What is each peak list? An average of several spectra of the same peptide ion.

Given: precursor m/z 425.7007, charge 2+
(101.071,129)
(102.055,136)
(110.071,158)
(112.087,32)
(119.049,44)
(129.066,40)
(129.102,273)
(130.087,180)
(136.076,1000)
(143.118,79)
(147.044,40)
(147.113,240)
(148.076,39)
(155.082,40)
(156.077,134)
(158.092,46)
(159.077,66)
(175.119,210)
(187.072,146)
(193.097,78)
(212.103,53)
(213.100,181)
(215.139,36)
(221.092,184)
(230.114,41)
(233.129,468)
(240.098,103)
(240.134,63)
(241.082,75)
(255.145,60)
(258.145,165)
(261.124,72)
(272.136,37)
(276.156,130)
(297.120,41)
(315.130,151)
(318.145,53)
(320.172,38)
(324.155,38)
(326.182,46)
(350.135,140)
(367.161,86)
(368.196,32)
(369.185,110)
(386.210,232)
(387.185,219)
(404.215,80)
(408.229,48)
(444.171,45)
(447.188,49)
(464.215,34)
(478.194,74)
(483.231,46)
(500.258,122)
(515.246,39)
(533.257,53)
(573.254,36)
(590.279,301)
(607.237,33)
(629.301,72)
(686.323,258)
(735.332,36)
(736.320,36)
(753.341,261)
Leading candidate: PYGEQEK (99%)
Calculated mass: 849.3868 Da; Matched intensity: 67%; Protein's organism: Escherichia coli; Order taken from the database: none
Peak annotations:
(101.071,129) "imm. Q"
(102.055,136) "imm. E"
(110.071,158) "?"
(112.087,32) "?"
(119.049,44) "?"
(129.066,40) "?"
(129.102,273) "y1-H2O"
(130.087,180) "y1-NH3"
(136.076,1000) "imm. Y"
(143.118,79) "?"
(147.044,40) "?"
(147.113,240) "y1"
(148.076,39) "?"
(155.082,40) "?"
(156.077,134) "?"
(158.092,46) "?"
(159.077,66) "int(GE-CO)"
(175.119,210) "?"
(187.072,146) "int(GE)"
(193.097,78) "int(YG-CO)"
(212.103,53) "?"
(213.100,181) "?"
(215.139,36) "?"
(221.092,184) "int(YG)"
(230.114,41) "?"
(233.129,468) "a2"
(240.098,103) "?"
(240.134,63) "?"
(241.082,75) "?"
(255.145,60) "?"
(258.145,165) "y2-H2O"
(261.124,72) "b2"
(272.136,37) "?"
(276.156,130) "y2"
(297.120,41) "int(GEQ-H2O)"
(315.130,151) "int(GEQ)"
(318.145,53) "b3"
(320.172,38) "?"
(324.155,38) "?"
(326.182,46) "?"
(350.135,140) "int(YGE)"
(367.161,86) "?"
(368.196,32) "?"
(369.185,110) "?"
(386.210,232) "y3-H2O"
(387.185,219) "y3-NH3"
(404.215,80) "y3"
(408.229,48) "?"
(444.171,45) "int(GEQE)"
(447.188,49) "b4"
(464.215,34) "?"
(478.194,74) "int(YGEQ)"
(483.231,46) "?"
(500.258,122) "?"
(515.246,39) "y4-H2O"
(533.257,53) "y4"
(573.254,36) "y5-NH3"
(590.279,301) "y5"
(607.237,33) "?"
(629.301,72) "?"
(686.323,258) "?"
(735.332,36) "y6-H2O"
(736.320,36) "y6-NH3"
(753.341,261) "y6"

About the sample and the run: The sample was prepared from Escherichia coli. MS/MS fragmentation: HCD.